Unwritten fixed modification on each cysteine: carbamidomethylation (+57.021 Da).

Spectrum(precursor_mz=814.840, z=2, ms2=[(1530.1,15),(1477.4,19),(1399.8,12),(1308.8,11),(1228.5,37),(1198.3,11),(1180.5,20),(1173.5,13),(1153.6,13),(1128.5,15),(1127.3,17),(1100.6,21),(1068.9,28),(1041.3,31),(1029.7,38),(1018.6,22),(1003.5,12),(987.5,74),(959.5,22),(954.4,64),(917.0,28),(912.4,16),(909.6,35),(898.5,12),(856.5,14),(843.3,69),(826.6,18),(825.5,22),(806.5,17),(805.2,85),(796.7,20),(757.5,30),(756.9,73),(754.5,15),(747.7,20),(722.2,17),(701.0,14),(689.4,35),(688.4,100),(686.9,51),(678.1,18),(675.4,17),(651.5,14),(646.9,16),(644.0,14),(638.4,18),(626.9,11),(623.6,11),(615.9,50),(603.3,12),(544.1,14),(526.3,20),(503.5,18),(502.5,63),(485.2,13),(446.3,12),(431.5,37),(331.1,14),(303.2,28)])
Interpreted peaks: y2 +QR = 303.2; y3 +Q = 431.5; y4 +A = 502.5; y6 +GE = 688.4; y8 +S(+79.97)V = 954.4; y13 = 1399.8; b8 = 675.4; b12 = 1127.3; y8-H3PO4 = 856.5; y9-H3PO4 = 987.5; y11-H3PO4 = 1173.5; y12-H3PO4++ = 615.9; y13-H3PO4++ = 651.5; y14-H3PO4++ = 686.9; b7-H2O = 526.3; b10-H3PO4 = 843.3; b13-H3PO4 = 1100.6; b13-H2O = 1180.5; b14-H3PO4 = 1228.5; y4 isotope = 503.5; y6 isotope = 689.4; b12 isotope = 1128.5
Call: SAAAGGEMS(+79.97)VGEAQQR
Certainty: confident, 99%
Modifications: phosphorylation on S9
Chemical formula: C60H102N21O28PS
Share of listed intensity explained: 50%
Backbone bonds with an ion: 6 of 15
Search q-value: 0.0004
Order not shown by the fragments: S1-A3, A4-M8, S9-V10, G11-E12, Q15-R16

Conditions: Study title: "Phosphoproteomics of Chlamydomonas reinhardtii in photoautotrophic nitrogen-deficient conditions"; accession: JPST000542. Sample details: organism: Chlamydomonas reinhardtii; material: cells; genotype: wild type; medium: photoautotrophic, nitrogen-deficient, air with 5% CO2. Peptides were produced with trypsin as the protease. For these measurements the instrument was LTQ Orbitrap. Fragment tolerance: 0.5 m/z.